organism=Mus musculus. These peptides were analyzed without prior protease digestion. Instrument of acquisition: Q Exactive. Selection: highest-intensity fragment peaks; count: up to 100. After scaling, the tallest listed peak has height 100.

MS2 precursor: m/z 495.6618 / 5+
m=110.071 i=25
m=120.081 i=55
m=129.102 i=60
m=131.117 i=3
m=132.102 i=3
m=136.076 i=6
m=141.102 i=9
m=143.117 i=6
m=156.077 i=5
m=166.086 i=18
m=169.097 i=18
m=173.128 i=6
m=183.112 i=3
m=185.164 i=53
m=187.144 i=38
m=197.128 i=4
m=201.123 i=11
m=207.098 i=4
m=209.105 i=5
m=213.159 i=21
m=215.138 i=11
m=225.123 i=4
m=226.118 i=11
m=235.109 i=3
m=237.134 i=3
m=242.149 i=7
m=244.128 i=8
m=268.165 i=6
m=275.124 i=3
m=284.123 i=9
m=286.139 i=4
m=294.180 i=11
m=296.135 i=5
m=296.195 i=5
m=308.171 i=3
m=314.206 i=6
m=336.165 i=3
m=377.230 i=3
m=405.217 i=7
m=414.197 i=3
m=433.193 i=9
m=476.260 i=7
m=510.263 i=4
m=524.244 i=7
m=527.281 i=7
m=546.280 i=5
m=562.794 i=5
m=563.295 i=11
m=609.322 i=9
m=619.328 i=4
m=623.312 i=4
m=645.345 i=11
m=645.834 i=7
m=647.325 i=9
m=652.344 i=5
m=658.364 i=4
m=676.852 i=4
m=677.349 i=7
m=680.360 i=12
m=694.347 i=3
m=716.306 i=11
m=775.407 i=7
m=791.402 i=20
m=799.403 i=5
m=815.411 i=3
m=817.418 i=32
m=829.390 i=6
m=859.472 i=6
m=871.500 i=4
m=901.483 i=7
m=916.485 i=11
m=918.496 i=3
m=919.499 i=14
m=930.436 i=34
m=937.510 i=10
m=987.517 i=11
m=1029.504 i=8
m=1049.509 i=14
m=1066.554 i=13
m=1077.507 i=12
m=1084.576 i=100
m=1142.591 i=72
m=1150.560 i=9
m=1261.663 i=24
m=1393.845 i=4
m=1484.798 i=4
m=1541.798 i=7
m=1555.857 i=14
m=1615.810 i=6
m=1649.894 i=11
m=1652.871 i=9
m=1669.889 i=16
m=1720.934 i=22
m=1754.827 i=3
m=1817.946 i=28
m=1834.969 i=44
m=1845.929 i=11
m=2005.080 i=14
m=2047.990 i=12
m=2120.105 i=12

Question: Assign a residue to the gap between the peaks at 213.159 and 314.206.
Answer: Difference 101.047, in line with threonine (T) (residue mass 101.048).

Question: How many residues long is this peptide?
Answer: 23 amino acid residues.

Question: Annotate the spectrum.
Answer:
y1 +F: 166.086
y2 +K: 294.180
y5 +SLD: 609.322
y6 +A: 680.360
y7 +H: 817.418
y8 +V: 916.485
y9 +A: 987.517
y10 +P: 1084.576
y15: 1615.810
y19: 2047.990
b2 +LV: 213.159
b3 +T: 314.206
b8: 859.472
b11 +PAD: 1142.591
y7-H2O: 799.403
b3-H2O: 296.195
b11-H2O^2: 562.794
a2: 185.164
precursor^4: 619.328
int. PAV: 268.165
int. PAD: 284.123
int. ASH: 296.135
int. AVH: 308.171
int. ASHH: 433.193
int. PAVHA: 476.260
int. PAVHAS: 563.295
H immonium: 110.071
F immonium: 120.081

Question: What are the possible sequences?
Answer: LVTLASHHPADFTPAVHASLDKF
Estimated probability: 0.99
Close rivals: none found

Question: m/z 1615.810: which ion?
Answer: Peak m/z 1615.810 -> y15: the last 15 residues (PADFTPAVHASLDKF), charge 1+.

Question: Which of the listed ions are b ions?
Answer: b2, b3, b8 and b11.

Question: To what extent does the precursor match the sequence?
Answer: The computed m/z is 495.6624; the error is therefore -1.1 ppm.